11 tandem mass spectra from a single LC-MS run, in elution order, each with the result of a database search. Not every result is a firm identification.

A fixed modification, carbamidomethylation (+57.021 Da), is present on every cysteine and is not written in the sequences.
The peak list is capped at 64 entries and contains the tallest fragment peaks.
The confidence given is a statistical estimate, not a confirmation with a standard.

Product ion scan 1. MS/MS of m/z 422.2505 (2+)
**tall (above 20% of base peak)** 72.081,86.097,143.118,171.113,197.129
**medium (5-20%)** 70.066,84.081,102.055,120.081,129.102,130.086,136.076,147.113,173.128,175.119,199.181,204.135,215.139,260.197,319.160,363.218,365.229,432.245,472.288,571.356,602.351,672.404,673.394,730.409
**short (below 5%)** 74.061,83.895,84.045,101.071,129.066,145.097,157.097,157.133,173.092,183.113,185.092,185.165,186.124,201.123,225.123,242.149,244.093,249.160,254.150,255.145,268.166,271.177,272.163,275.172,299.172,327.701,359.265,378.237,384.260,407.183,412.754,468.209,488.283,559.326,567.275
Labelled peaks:
  147.11 y1
  432.25 y4
  730.41 y7
  299.17 b3
  129.10 y1-H2O
  130.09 y1-NH3
  271.18 a3
  254.15 int(ALS-H2O)
  272.16 int(ALS)
  70.07 Imm-P
  74.06 Imm-T
  84.08 Imm-K-NH3
  86.10 Imm-L/I
Candidates, best first: {"LNALSPTK": "40%"}

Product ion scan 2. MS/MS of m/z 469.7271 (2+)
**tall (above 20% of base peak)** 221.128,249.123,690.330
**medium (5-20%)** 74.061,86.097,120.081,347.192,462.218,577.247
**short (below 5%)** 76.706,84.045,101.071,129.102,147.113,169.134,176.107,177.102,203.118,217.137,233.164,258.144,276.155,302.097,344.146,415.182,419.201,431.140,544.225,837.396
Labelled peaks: -
Candidates, best first: unidentified

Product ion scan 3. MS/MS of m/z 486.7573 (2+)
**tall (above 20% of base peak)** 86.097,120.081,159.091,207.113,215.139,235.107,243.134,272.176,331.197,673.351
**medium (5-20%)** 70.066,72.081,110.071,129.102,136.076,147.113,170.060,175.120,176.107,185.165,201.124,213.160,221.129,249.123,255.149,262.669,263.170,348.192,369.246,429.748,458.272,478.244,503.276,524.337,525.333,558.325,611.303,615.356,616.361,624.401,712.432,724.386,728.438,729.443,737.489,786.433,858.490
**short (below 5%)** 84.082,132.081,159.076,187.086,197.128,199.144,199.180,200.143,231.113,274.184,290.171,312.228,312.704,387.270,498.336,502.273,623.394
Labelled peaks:
  147.11 y1
  331.20 y3
  558.33 y6
  673.35 y7
  786.43 y8
  129.10 y1-H2O
  272.18 a2
  478.24 prec-NH3++
  70.07 Imm-P
  84.08 Imm-K-NH3
  86.10 Imm-L/I
  159.09 Imm-W
Candidates, best first: {"WIDGGLPSK": "75%"}

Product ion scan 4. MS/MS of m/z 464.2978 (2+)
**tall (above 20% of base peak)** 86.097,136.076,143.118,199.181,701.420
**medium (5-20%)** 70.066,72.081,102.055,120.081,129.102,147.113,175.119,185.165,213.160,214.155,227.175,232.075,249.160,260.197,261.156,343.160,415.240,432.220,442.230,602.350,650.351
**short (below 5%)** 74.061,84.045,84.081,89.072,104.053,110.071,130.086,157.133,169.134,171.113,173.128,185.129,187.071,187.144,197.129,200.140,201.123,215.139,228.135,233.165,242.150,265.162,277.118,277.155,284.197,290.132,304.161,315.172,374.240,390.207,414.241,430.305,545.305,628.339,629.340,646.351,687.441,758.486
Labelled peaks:
  147.11 y1
  260.20 y2
  430.31 y4
  602.35 y6
  701.42 y7
  227.18 b2
  129.10 y1-H2O
  130.09 y1-NH3
  199.18 a2
  143.12 int(AV-CO)
  171.11 int(AV)
  187.07 int(DA)
  343.16 int(VGDA)
  72.08 Imm-V
  84.08 Imm-K-NH3
  86.10 Imm-L/I
Candidates, best first: {"LIVGDAVIK": "75%"}
Probable second peptide in the scan: VIACIGETLQER (3+), giving y1 175.12, b2 213.16, b3 284.20, y2 304.16, y3 432.22, y4 545.31, y5 646.35

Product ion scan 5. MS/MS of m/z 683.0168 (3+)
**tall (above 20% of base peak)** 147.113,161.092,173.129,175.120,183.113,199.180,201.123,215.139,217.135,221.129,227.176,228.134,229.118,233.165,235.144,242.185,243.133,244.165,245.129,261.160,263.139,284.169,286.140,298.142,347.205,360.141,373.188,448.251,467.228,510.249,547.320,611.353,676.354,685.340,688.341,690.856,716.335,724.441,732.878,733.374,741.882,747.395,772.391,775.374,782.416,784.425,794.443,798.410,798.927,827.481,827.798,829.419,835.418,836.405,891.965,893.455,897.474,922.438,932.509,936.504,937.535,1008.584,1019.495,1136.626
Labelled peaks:
  147.11 y1
  1136.63 y10
  690.86 y12++
  747.40 y13++
  228.13 b2
  373.19 b3-H2O
Candidates, best first: {"LNYYIEDIDDHSPIIVK": "60%"}

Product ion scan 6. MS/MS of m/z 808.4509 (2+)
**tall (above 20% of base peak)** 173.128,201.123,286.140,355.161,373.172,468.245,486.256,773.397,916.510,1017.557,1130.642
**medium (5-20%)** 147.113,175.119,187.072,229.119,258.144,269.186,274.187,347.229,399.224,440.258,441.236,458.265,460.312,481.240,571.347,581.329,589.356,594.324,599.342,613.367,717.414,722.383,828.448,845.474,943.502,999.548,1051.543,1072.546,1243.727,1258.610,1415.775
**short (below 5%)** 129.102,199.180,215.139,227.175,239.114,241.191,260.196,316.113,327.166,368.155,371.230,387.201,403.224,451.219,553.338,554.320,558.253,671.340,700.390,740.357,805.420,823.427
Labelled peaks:
  175.12 y1
  1017.56 y8
  1130.64 y9
  1243.73 y10
  258.14 b2
  373.17 b3
  486.26 b4
  599.34 b5
  999.55 y8-H2O
  613.37 y10-H2O++
  355.16 b3-H2O
  468.25 b4-H2O
  581.33 b5-H2O
  458.27 a4
  571.35 a5
  199.18 int(LI-CO)
  201.12 int(DL-CO)
  227.18 int(LI)
  229.12 int(DL)
Candidates, best first: {"KEDLIEQILKACR": "40%"}

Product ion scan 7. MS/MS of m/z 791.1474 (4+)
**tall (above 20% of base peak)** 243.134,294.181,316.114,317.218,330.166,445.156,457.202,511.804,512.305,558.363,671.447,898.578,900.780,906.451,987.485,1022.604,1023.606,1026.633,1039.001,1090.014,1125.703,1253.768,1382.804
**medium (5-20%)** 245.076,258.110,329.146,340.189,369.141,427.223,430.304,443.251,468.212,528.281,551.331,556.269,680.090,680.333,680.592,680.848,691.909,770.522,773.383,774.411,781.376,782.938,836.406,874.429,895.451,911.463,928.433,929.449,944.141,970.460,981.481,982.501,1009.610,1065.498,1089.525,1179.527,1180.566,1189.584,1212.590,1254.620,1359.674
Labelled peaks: -
Candidates, best first: no reliable match

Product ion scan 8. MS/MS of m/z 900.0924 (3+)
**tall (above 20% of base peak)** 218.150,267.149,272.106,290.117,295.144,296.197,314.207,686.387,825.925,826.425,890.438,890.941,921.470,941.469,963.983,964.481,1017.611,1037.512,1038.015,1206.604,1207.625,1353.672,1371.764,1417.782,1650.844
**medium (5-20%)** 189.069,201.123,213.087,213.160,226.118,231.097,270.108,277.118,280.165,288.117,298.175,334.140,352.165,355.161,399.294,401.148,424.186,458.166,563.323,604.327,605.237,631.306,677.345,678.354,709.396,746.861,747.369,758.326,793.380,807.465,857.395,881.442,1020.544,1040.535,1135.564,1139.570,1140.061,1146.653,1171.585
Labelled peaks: -
Candidates, best first: none found

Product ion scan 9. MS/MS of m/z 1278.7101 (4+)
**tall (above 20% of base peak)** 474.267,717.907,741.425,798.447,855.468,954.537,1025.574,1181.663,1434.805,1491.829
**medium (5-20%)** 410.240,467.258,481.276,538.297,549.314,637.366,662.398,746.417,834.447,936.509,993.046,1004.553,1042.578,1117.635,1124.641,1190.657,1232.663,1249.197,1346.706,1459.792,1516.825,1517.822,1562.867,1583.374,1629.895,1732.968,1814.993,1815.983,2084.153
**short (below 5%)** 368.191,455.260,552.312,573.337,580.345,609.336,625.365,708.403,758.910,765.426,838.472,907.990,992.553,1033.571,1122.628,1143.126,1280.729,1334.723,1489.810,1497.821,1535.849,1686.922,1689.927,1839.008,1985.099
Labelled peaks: -
Candidates, best first: none found

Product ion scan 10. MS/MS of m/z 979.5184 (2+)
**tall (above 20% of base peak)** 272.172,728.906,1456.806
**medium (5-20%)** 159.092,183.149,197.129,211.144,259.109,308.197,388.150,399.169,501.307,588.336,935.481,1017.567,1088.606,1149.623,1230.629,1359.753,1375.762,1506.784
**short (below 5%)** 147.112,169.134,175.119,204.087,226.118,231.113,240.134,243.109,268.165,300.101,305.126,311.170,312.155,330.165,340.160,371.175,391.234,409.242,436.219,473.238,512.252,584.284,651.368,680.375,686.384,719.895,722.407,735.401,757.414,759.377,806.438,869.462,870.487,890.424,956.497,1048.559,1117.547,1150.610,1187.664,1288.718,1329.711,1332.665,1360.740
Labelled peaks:
  147.11 y1
  759.38 y7
  890.42 y8
  1117.55 y10
  1230.63 y11
  1329.71 y12
  330.17 b3
  312.16 b3-H2O
Candidates, best first: {"ESLVEAVLNIMVDDVSPK": "45%"}

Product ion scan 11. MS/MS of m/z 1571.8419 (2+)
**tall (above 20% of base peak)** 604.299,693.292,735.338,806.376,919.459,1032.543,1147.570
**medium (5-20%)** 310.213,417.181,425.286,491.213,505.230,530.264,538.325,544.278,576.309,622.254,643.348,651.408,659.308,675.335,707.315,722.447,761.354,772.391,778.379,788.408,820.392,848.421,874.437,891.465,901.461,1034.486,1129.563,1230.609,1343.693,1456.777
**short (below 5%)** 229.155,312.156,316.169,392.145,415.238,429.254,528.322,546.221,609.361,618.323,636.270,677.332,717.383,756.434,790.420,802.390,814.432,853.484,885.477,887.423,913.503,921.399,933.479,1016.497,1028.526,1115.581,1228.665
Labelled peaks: -
Candidates, best first: no confident match

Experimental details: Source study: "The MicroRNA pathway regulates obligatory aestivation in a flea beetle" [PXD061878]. The material is from Psylliodes chrysocephalus. Digestion of the proteins employed trypsin. Instrument: Q Exactive (fragmentation by HCD).